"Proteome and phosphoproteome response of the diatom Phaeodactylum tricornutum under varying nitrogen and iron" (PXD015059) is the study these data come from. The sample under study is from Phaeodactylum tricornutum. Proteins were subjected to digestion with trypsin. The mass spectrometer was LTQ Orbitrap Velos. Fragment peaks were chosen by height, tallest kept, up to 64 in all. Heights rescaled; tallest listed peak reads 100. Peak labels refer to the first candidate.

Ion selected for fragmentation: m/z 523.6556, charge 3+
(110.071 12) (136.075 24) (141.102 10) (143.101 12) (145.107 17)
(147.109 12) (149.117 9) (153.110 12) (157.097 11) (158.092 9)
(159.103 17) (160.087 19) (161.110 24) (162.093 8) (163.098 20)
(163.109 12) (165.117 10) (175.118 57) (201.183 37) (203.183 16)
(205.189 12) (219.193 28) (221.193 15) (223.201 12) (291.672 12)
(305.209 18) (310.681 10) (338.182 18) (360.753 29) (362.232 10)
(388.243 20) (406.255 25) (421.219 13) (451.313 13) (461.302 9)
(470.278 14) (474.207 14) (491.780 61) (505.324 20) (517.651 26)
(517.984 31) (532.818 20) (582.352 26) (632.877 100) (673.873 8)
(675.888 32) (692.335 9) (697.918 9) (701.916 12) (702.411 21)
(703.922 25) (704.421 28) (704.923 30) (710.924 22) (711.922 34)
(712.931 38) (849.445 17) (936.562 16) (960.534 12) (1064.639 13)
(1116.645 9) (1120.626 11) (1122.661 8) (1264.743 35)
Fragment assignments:
mz,ion
175.12,y1 +R
360.75,y3^2 +IK(+304.21)
936.56,y5 +SE
1064.64,y6 +Q
532.82,y6^2
582.35,y7^2 +V
406.26,b1 +(+304.21)-T
505.32,b2 +V
849.45,b5 +QSE
697.92,b7^2 +IK(+304.21)
158.09,y1-NH3
702.41,b4-H2O
517.65,prec-H2O^3
517.98,prec-NH3^3
305.21,intact tag
Best match: (+304.21)-TVQSEIK(+304.21)R (prob. 0.98)
Mods: an iTRAQ 8-plex tag on the N-terminus and an iTRAQ 8-plex tag on K7 | Mass error: -3.7 ppm | Explained intensity: 26% | Cleavages seen: 5 of 7 | Precursor neutral mass: 1567.945 Da | Order not shown by the fragments: S4-E5, I6-K7